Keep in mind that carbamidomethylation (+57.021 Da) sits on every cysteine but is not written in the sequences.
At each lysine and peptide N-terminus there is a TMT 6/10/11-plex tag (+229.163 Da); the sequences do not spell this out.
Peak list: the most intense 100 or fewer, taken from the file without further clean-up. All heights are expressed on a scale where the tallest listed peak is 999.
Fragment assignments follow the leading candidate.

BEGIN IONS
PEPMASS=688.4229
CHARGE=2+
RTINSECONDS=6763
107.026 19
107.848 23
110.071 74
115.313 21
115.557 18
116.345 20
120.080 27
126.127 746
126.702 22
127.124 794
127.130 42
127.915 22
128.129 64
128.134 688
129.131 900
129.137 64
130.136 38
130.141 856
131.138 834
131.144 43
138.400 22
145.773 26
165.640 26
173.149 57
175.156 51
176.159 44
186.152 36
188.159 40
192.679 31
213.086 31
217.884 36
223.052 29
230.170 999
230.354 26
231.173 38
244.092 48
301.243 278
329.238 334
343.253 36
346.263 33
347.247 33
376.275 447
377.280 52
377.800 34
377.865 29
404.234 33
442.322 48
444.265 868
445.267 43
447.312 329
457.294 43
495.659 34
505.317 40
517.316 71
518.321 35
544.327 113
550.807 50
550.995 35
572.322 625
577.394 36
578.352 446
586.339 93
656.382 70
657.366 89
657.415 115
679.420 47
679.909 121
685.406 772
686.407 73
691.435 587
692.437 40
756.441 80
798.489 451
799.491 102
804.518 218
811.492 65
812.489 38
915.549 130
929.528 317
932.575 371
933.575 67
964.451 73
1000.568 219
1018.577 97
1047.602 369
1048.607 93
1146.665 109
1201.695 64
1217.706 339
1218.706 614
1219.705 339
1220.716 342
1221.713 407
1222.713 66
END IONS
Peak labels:
ion	m/z
y1 +K	376.275
y2 +A	447.312
y3 +M	578.352
y4 +I	691.435
y5 +I	804.518
y6 +Q	932.575
y7 +D	1047.602
b1 +V	329.238
b2 +D	444.265
b3 +Q	572.322
b4 +I	685.406
b5 +I	798.489
b6 +M	929.528
b7 +A	1000.568
y6-NH3	915.549
a1	301.243
a3	544.327
a4	657.415
prec-H2O^2	679.420
prec-NH3^2	679.909
int. DQ	244.092
intact tag	230.170
reporter	126.127
reporter	127.124
reporter	127.130
reporter	128.129
reporter	128.134
reporter	129.131
reporter	129.137
reporter	130.136
reporter	130.141
reporter	131.138
reporter	131.144
intact tag iso1	231.173
y1 iso1	377.280
b2 iso1	445.267
b4 iso1	686.407
y4 iso1	692.437
b5 iso1	799.491
y6 iso1	933.575
y7 iso1	1048.607
Interpretation: VDQIIMAK
Reliability: confident, 99%
Mods: only the fixed ones
Formula: C56[13C]8H112N12[15N]2O16S
Theoretical neutral mass: 1374.8311 Da
Explained intensity: 77%
Backbone bonds with an ion: 7 of 7
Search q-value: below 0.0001
Protein match: T-complex protein 1 subunit theta (CCT8, A0ABI7Y1X6)
Precursor neutral mass: 1374.831 Da

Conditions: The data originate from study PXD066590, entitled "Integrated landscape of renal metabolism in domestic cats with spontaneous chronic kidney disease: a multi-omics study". The sample derives from Felis catus. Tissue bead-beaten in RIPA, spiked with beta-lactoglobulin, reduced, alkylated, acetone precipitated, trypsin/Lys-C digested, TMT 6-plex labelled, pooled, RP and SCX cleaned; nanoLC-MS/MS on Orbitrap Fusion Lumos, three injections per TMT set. The sample: material: kidney cortex. enzyme=trypsin. The measurements were made on Orbitrap Fusion Lumos.